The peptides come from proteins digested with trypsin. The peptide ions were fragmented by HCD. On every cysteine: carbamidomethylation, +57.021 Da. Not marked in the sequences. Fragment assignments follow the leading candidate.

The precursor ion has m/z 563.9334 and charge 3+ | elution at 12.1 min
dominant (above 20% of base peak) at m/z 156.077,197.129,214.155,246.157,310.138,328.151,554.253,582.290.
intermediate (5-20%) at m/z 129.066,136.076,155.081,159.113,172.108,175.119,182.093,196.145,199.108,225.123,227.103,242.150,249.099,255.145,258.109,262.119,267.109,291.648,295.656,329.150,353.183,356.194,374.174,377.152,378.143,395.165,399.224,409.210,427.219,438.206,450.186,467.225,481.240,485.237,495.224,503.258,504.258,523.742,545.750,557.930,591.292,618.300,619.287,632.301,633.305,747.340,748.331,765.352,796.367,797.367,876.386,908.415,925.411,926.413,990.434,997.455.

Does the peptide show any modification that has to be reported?
No modifications to list.

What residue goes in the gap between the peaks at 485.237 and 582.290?
It works out to 97.053, which fits proline (P) (residue mass 97.053).

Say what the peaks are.
156.077: y(1) | 199.108: internal TP | 214.155: a(2) | 225.123: b(2)-NH3 | 227.103: internal PE | 242.150: b(2) | 249.099: internal EH-H2O | 255.145: y(2) | 258.109: internal QE | 267.109: internal EH | 291.648: y(5)++ | 310.138: internal TPE-H2O | 328.151: internal TPE | 353.183: b(3)-NH3 | 356.194: y(3) | 374.174: b(6)-H2O++ | 395.165: internal QEH | 427.219: internal PETV | 438.206: b(7)-H2O++ | 467.225: y(4)-H2O | 481.240: b(4)-H2O | 485.237: y(4) | 495.224: b(8)-H2O++ | 545.750: b(9)-H2O++ | 557.930: precursor-H2O+++ | 582.290: y(5) | 618.300: b(5)-H2O | 619.287: b(5)-NH3 | 747.340: b(6)-H2O | 748.331: b(6)-NH3 | 765.352: b(6) | 876.386: b(7)-NH3 | 908.415: y(8)-NH3 | 990.434: b(8)-NH3

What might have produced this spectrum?
#1 QIQEHEQNTPETVH [near certain, 99%]